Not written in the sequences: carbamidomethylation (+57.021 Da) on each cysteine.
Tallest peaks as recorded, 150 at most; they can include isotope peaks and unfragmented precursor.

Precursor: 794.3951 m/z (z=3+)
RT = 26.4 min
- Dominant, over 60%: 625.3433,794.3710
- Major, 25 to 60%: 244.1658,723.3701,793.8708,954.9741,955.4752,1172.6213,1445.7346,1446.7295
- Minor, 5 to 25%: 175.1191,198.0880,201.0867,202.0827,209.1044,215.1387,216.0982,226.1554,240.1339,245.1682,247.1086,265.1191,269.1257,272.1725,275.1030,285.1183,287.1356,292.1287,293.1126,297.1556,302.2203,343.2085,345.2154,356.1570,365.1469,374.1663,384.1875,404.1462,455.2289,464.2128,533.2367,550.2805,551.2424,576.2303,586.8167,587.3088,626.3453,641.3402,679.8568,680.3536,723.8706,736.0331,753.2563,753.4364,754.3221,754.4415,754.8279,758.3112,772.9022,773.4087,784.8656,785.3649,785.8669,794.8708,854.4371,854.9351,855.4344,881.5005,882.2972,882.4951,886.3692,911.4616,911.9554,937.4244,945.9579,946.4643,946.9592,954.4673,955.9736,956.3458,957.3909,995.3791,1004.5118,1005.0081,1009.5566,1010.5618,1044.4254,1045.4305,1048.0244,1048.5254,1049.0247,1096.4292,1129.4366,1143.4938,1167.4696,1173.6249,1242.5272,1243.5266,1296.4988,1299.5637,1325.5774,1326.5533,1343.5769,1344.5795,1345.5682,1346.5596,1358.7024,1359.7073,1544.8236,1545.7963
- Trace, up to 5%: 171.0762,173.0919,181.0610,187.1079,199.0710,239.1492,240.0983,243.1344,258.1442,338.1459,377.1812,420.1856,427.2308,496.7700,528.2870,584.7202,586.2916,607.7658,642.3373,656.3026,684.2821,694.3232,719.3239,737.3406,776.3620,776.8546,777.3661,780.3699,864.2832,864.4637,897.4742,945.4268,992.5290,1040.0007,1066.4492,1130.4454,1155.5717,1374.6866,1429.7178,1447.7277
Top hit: ASQSVSSYVNWYQQKPGQAPR (99%)
Elemental formula: C105H157N31O33; Calculated mass: 2380.1560 Da; Intensity explained: 38%; Bonds covered: 15 of 20; Measured neutral mass: 2380.163 Da; Order taken from the database: S2-Q3, S7-N10, G17-Q18
Ion assignments:
175.12	y(1)+
269.13	b(3)-H2O+
272.17	y(2)+
287.14	b(3)+
297.16	internal QAP
343.21	y(3)+
356.16	b(4)-H2O+
374.17	b(4)+
377.18	internal YVN
420.19	internal YQQ
455.23	b(5)-H2O+
464.21	internal SYVN
496.77	y(9)-NH3++
528.29	y(5)+
586.82	y(10)++
625.34	y(6)+
626.35	y(6)+ isotope
679.86	y(11)++
680.35	y(11)++ isotope
753.44	y(7)+
754.44	y(7)+ isotope
864.46	y(8)-NH3+
881.50	y(8)+
911.46	y(15)++
911.96	y(15)++ isotope
945.96	y(16)-H2O++
946.46	y(16)-NH3++
946.96	y(16)-NH3++ isotope
954.97	y(16)++
955.48	y(16)++ isotope
955.97	y(16)++ 2nd isotope
992.53	y(9)-NH3+
1004.51	y(17)++
1005.01	y(17)++ isotope
1009.56	y(9)+
1010.56	y(9)+ isotope
1048.02	y(18)++
1048.53	y(18)++ isotope
1049.02	y(18)++ 2nd isotope
1155.57	y(20)++
1172.62	y(10)+
1173.62	y(10)+ isotope
1358.70	y(11)+
1359.71	y(11)+ isotope

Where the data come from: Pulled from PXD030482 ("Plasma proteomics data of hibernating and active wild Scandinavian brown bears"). Sample: Ursus arctos arctos. Sample details: material: blood plasma (EDTA); extract: 50K MWCO filter permeate. The sample was digested using trypsin. Setup: Q Exactive HF, HCD.